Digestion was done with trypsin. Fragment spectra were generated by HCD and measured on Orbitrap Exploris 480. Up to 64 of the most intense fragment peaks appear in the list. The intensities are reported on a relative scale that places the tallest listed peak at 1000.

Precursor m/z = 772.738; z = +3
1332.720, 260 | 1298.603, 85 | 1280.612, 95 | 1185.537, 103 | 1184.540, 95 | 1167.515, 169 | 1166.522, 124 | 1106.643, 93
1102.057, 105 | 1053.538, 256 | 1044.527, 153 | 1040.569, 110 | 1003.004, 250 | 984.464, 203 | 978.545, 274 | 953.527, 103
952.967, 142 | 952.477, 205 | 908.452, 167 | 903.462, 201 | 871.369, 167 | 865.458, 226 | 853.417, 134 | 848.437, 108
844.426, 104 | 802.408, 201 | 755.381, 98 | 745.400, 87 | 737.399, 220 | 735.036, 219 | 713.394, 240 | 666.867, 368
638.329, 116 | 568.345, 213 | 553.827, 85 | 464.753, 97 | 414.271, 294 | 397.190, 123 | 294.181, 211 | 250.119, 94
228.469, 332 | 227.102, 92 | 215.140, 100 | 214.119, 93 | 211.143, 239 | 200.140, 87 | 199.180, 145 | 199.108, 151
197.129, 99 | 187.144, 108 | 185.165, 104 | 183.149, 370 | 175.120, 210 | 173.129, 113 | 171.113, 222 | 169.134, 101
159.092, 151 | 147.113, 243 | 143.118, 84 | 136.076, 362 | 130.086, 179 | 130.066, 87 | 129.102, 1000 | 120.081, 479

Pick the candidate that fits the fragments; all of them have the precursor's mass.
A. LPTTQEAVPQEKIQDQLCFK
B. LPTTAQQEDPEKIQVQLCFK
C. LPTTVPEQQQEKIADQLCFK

Option B. b and y ions matched to peaks: 9 for A, 17 for B and 9 for C.

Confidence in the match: almost certain
Peak annotations: 129.102 -> y1-H2O, 120.081 -> immonium F, 183.149 -> a2, 666.867 -> y11++, 978.545 -> y8, 1332.720 -> y11, 1053.538 -> y18++, 1003.004 -> y17++, 147.113 -> y1, 211.143 -> b2, 865.458 -> y7, 171.113 -> internal-PT-CO, 737.399 -> y6, 735.036 -> y19+++, 294.181 -> y2, 952.477 -> y16++, 984.464 -> b9, 130.086 -> y1-NH3, 908.452 -> y15-NH3++, 1044.527 -> y18-H2O++, 199.108 -> internal-PT, 397.190 -> y3, 638.329 -> y5, 848.437 -> y7-NH3, 1102.057 -> y19++, 844.426 -> y14-NH3++, 1106.643 -> y9, 227.102 -> internal-PE, 553.827 -> y9++